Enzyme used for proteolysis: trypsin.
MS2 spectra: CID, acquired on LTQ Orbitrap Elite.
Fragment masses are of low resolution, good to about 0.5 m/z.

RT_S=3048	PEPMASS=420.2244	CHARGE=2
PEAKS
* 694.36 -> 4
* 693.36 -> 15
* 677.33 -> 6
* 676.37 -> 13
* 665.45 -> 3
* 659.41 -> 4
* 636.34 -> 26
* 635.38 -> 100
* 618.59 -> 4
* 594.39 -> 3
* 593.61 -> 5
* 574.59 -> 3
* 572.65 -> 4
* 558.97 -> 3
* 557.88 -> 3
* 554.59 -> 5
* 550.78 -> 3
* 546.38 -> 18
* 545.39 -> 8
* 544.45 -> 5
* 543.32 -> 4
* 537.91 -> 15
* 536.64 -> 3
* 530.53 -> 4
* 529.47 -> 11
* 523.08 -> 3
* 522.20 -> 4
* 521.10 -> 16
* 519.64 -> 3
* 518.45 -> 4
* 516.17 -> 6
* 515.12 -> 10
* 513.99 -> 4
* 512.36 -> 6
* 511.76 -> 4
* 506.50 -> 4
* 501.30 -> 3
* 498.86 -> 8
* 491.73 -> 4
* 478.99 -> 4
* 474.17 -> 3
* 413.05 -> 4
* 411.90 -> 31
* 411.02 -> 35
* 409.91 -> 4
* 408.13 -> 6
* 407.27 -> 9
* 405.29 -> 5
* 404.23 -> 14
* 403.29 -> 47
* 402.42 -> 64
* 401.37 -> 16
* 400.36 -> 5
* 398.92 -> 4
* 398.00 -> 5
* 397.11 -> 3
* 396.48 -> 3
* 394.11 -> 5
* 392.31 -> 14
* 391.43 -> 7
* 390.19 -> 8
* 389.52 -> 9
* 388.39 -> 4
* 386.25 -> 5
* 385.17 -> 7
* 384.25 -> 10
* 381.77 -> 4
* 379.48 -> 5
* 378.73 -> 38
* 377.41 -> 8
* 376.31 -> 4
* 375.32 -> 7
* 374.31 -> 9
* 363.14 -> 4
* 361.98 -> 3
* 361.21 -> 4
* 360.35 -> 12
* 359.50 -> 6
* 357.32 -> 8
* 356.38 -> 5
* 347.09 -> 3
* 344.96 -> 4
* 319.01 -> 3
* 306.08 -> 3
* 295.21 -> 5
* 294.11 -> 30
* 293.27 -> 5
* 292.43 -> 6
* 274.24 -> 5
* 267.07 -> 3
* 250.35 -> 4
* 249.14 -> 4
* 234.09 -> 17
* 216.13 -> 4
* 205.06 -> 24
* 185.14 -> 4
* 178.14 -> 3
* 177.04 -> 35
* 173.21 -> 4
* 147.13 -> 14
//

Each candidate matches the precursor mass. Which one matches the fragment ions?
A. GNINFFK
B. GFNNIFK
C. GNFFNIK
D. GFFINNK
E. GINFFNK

Option B.

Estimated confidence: 0.95
Interpreted peaks:
- 147.13: y1
- 177.04: a2
- 205.06: b2
- 294.11: y2
- 407.27: y3
- 411.02: p-H2O++
- 521.10: y4
- 522.20: y4 13C
- 546.38: b5
- 635.38: y5
- 636.34: y5 13C
- 676.37: b6-NH3
- 677.33: b6-NH3 13C
- 693.36: b6
- 694.36: b6 13C